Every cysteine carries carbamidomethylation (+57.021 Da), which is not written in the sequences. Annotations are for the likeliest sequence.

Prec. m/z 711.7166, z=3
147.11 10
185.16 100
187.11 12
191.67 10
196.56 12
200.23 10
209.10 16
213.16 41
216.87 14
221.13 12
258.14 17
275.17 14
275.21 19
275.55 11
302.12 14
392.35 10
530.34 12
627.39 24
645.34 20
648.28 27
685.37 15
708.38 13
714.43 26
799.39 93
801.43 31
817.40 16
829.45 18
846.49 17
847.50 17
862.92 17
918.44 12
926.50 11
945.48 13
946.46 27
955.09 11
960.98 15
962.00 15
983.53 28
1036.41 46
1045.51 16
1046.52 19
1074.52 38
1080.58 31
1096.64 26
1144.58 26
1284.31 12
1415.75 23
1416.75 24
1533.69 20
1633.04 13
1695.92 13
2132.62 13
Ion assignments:
147.11,y1
185.16,a2
213.16,b2
275.21,y2
708.38,y12++
801.43,y14++
846.49,y7
847.50,y7 13C
960.98,y17++
1096.64,y9
1415.75,y12
1416.75,y12 13C
Leading candidate: VLSTMSVGFDHLSLEELKK (0.90)
Theoretical neutral mass: 2132.1187 Da
Precursor error: +4.3 ppm
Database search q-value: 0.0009
Source protein: Glyoxylate reductase/hydroxypyruvate reductase (grhprb, A0A671UDP4)
Position in protein: 108-126
Protein's organism: Sparus aurata
Probably co-isolated: RLLDGEDFQLQDALQDQK (3+, m/z 711.36): y2 275.17, b7 799.39, y7 817.40, b8 946.46, b9 1074.52

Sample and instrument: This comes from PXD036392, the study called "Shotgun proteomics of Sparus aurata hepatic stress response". organism=Sparus aurata. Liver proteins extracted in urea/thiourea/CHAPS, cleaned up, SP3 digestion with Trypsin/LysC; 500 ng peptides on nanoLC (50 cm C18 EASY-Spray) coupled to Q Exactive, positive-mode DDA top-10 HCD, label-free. Experimental condition: material: liver; trial: overcrowding; time: 54 days. enzyme=trypsin. Acquisition instrument: Q Exactive.